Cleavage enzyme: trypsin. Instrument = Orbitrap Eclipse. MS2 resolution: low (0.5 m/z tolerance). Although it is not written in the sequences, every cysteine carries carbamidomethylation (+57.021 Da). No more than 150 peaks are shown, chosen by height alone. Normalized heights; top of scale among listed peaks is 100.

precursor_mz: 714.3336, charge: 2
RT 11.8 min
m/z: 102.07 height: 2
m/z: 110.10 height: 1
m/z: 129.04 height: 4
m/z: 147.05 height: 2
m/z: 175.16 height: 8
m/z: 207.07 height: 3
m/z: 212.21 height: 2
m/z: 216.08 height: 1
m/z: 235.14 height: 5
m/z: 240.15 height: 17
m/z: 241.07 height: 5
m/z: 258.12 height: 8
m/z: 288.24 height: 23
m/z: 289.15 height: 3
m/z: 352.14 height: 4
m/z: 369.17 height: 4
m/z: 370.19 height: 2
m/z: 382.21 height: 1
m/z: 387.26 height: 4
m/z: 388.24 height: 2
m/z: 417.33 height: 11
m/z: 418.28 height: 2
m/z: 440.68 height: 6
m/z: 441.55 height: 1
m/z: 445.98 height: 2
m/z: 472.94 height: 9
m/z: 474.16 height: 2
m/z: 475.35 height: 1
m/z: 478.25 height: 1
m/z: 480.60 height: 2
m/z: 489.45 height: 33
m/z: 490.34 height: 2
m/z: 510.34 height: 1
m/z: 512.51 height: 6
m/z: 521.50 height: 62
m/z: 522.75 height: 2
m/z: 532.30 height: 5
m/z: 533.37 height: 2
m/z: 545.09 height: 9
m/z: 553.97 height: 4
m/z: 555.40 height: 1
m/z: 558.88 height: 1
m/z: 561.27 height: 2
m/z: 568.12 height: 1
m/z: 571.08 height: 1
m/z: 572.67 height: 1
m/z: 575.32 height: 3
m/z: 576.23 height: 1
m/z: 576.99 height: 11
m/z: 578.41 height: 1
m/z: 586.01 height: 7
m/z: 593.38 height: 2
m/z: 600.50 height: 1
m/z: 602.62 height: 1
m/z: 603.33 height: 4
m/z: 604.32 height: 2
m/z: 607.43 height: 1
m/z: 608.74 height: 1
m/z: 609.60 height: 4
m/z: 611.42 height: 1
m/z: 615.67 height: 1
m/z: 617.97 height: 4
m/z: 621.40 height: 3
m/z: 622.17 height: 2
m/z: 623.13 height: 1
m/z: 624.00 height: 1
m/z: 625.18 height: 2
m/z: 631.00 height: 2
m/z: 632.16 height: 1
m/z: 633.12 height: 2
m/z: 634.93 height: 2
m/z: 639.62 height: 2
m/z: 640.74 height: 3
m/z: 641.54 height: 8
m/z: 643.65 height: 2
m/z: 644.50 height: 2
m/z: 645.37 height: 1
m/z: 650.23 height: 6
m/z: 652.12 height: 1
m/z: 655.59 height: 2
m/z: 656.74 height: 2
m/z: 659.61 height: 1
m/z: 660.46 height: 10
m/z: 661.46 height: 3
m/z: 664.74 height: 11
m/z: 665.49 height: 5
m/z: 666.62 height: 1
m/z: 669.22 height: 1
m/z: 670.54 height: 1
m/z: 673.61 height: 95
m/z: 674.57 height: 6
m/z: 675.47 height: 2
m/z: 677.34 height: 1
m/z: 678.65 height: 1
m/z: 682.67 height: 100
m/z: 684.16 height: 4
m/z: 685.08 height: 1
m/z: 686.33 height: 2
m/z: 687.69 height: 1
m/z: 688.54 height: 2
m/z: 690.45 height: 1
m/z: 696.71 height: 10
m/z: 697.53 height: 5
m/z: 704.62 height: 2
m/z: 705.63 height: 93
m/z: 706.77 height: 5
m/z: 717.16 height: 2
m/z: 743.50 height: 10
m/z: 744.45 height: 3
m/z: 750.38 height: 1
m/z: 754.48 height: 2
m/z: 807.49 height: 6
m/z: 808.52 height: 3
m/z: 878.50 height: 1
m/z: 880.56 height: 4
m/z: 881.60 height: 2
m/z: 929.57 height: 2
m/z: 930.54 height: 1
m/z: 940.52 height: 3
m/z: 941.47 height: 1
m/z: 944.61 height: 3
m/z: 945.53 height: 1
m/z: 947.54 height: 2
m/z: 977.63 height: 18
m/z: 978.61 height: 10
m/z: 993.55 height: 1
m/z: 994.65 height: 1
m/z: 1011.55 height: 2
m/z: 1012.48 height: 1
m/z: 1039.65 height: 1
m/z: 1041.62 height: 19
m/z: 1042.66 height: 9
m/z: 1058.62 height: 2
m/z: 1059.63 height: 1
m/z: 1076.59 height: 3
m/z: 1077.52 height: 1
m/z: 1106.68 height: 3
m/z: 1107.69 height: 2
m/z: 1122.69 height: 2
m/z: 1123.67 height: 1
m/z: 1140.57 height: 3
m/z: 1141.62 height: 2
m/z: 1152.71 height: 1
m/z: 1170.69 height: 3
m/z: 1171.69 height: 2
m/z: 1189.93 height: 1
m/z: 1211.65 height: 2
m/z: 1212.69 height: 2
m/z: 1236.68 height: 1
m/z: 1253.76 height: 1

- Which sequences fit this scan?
  EQEPHM(ox)KDEIR
Assignment confidence: 99%
Other contenders: none close

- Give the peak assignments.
  precursor-H2O^2+ at 705.63; y(8)^2+ at 521.50; y(2) at 288.24; y(8) at 1041.62; b(2)-H2O at 240.15; y(3) at 417.33; y(9)-H2O^2+ at 576.99; y(5) at 660.46; y(7)^2+ at 472.94; y(8) isotope at 1042.66; b(2) at 258.12; y(1) at 175.16; y(9)^2+ at 586.01; y(6) at 807.49; y(4) at 532.30; b(3)-H2O at 369.17; b(5)-H2O at 603.33; b(3) at 387.26; y(7) at 944.61; y(5) isotope at 661.46; y(9) at 1170.69; b(9) at 1140.57; b(5) at 621.40; y(6) isotope at 808.52; a(5) at 593.38; b(9) isotope at 1141.62; y(3) isotope at 418.28; y(9) isotope at 1171.69; b(8) at 1011.55; y(4) isotope at 533.37; y(7) isotope at 945.53; b(8) isotope at 1012.48